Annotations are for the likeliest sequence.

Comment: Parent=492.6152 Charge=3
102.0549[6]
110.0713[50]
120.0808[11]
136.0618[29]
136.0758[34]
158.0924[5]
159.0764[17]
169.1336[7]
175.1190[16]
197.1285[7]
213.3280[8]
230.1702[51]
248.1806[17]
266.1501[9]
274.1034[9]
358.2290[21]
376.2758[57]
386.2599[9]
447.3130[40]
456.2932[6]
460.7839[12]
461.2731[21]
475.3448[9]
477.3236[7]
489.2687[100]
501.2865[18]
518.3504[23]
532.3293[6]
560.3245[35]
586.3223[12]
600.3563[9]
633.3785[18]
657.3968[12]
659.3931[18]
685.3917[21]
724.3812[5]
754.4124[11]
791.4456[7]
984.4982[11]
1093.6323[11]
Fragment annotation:
159.0764  internal SA
169.1336  internal PV-28
197.1285  internal PV
230.1702  intact tag
274.1034  internal SAD
358.2290  b2
376.2758  y1
447.3130  y2
461.2731  a3
489.2687  b3
518.3504  y3
586.3223  b4
633.3785  y4
657.3968  a5
685.3917  b5
754.4124  b6-18
791.4456  y6
Match: (tmt)-AGMPVSADAAK(tmt), 0.99
PTMs: a TMT 6/10/11-plex tag on the N-terminus and a TMT 6/10/11-plex tag on K11
Calculated monoisotopic mass: 1474.8219 Da
Mass error: +1.2 ppm
Bonds covered: 8 of 10
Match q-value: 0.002
Protein match: Transforming acidic coiled-coil-containing protein 2 (TACC2, O95359)
Protein positions: 448-458
Residues the ladder does not order: A1-G2, S6-A7

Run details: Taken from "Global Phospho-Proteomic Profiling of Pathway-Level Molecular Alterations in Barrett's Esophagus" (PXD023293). The origin of the sample is Homo sapiens. Recorded for this sample: material: esophageal biopsy; multiplexed: Barrett's esophagus, paired adjacent normal and non-Barrett's control biopsies. Proteins were subjected to digestion with trypsin. MS used: Q Exactive HF-X. Fragment peaks have been charge-reduced to 1+ wherever their charge could be determined.